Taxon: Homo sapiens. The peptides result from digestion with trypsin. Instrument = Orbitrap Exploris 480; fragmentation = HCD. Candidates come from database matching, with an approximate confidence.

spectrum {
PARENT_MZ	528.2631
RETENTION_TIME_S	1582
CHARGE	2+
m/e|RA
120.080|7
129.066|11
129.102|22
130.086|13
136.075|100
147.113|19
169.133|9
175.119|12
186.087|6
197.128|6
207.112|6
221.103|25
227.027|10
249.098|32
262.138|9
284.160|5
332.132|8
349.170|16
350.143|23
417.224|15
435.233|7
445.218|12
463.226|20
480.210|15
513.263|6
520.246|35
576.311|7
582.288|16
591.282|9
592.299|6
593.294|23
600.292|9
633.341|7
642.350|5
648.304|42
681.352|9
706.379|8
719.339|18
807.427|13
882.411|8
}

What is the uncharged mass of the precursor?
It comes to 1054.512 Da, via (m/z − 1.00728) × 2.

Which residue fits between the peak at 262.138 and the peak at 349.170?
A residue mass of 87.032, that of serine (S), matches the observed gap of 87.032.

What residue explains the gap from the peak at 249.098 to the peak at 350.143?
It works out to 101.045, which fits threonine (T) (residue mass 101.048).

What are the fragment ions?
y1 = 147.113, y2 = 262.138, y3 = 349.170, y4 = 480.210, y5 = 593.294, y6 = 706.379, y7 = 807.427, b2 = 249.098, b3 = 350.143, b4 = 463.226, b5 = 576.311, y1-H2O = 129.102, y1-NH3 = 130.086, b3-H2O = 332.132, b4-H2O = 445.218, a2 = 221.103, a4 = 435.233

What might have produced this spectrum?
(pyro)-QHTILMSDK (secure)

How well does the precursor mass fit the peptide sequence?
The mass error is -0.1 ppm, as the calculated m/z is 528.2631.

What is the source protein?
Microtubule-actin cross-linking factor 1, isoforms 1/2/3/4/5 (MACF1, Q9UPN3), residues 332 to 340.

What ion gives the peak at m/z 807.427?
That peak, m/z 807.427, is y7: the last 7 residues (TILMSDK), charge 1+.